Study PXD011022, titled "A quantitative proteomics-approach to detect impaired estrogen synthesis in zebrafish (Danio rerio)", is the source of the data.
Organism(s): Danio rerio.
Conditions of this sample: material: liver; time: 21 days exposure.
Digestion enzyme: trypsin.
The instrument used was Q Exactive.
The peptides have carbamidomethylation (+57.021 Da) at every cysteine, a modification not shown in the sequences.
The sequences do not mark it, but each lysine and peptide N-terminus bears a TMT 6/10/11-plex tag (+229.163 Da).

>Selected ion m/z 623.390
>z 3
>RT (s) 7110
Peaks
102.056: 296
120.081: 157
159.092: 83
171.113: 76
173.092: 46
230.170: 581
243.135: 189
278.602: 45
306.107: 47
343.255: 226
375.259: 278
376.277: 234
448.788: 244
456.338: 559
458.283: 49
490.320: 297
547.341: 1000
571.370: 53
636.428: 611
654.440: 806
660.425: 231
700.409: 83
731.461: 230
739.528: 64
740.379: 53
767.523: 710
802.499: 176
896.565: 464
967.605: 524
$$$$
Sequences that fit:
1. ILPTLEAVAALGNK (prob. 0.99)
Calculated mass: 1867.1548 Da | Intensity explained: 86% | Species: Danio rerio | Measured neutral mass: 1867.148 Da
Peak identities: y1 (376.277), y2 (490.320), y3 (547.341), y4 (660.425), y5 (731.461), y6 (802.499), b1 (343.255), b2 (456.338), b4 (654.440), b5 (767.523), b6 (896.565), b7 (967.605), b4-18 (636.428), a5 (739.528), int AV (171.113), int LE (243.135), Imm-E (102.056), tag ion (230.170)